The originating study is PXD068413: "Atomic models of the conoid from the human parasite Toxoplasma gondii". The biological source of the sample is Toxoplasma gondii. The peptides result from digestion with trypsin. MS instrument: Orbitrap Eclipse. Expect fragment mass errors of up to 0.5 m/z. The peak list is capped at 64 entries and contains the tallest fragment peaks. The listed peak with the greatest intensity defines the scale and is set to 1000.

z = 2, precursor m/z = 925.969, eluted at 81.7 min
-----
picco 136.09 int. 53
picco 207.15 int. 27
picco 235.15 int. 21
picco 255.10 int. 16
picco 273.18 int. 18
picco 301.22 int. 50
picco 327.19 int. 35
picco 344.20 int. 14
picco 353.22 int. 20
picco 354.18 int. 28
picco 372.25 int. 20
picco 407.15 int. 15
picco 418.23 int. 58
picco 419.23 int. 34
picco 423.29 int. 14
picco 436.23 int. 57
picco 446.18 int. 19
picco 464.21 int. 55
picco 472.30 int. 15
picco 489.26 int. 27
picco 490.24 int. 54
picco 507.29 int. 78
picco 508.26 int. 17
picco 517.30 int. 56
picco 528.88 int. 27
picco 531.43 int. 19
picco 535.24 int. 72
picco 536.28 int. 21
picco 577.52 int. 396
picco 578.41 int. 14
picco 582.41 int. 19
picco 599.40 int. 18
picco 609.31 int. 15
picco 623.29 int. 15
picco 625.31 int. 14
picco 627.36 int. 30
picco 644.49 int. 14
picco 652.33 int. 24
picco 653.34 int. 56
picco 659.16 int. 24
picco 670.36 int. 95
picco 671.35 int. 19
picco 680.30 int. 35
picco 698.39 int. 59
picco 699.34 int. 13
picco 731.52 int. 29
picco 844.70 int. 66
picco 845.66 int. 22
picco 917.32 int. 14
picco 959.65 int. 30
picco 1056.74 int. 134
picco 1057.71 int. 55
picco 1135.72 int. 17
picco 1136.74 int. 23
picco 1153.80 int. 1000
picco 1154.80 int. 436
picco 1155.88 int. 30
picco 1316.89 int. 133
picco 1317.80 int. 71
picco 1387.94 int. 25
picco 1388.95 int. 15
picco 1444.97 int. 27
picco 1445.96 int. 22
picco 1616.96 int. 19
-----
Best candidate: YAN(deam)GGAYPPDLSLITAAR
Confidence: 98%
Modified residues: deamidation on N3 | Elemental formula: C83H127N21O27 | Explained intensity: 82% | Cleavages seen: 12 of 17 | Precursor neutral mass: 1849.923 Da | Residues whose order the peaks leave open: Y1-A2, N3-G4, T15-R18
What each peak is:
-----
picco 136.09 int. 53 (n/a)
picco 207.15 int. 27 (a2)
picco 235.15 int. 21 (b2)
picco 255.10 int. 16 (n/a)
picco 273.18 int. 18 (n/a)
picco 301.22 int. 50 (n/a)
picco 327.19 int. 35 (n/a)
picco 344.20 int. 14 (n/a)
picco 353.22 int. 20 (n/a)
picco 354.18 int. 28 (n/a)
picco 372.25 int. 20 (n/a)
picco 407.15 int. 15 (n/a)
picco 418.23 int. 58 (y4)
picco 419.23 int. 34 (n/a)
picco 423.29 int. 14 (n/a)
picco 436.23 int. 57 (a5)
picco 446.18 int. 19 (n/a)
picco 464.21 int. 55 (b5)
picco 472.30 int. 15 (n/a)
picco 489.26 int. 27 (n/a)
picco 490.24 int. 54 (n/a)
picco 507.29 int. 78 (a6)
picco 508.26 int. 17 (n/a)
picco 517.30 int. 56 (b6-H2O)
picco 528.88 int. 27 (y10++)
picco 531.43 int. 19 (y5)
picco 535.24 int. 72 (b6)
picco 536.28 int. 21 (b6 13C)
picco 577.52 int. 396 (y11++)
picco 578.41 int. 14 (n/a)
picco 582.41 int. 19 (n/a)
picco 599.40 int. 18 (n/a)
picco 609.31 int. 15 (n/a)
picco 623.29 int. 15 (n/a)
picco 625.31 int. 14 (n/a)
picco 627.36 int. 30 (y6-NH3)
picco 644.49 int. 14 (y6)
picco 652.33 int. 24 (n/a)
picco 653.34 int. 56 (n/a)
picco 659.16 int. 24 (y12++)
picco 670.36 int. 95 (a7)
picco 671.35 int. 19 (n/a)
picco 680.30 int. 35 (b7-H2O)
picco 698.39 int. 59 (b7)
picco 699.34 int. 13 (b7 13C)
picco 731.52 int. 29 (y7)
picco 844.70 int. 66 (y8)
picco 845.66 int. 22 (y8 13C)
picco 917.32 int. 14 (n/a)
picco 959.65 int. 30 (y9)
picco 1056.74 int. 134 (y10)
picco 1057.71 int. 55 (y10 13C)
picco 1135.72 int. 17 (n/a)
picco 1136.74 int. 23 (y11-NH3)
picco 1153.80 int. 1000 (y11)
picco 1154.80 int. 436 (y11 13C)
picco 1155.88 int. 30 (n/a)
picco 1316.89 int. 133 (y12)
picco 1317.80 int. 71 (y12 13C)
picco 1387.94 int. 25 (y13)
picco 1388.95 int. 15 (y13 13C)
picco 1444.97 int. 27 (y14)
picco 1445.96 int. 22 (y14 13C)
picco 1616.96 int. 19 (n/a)
-----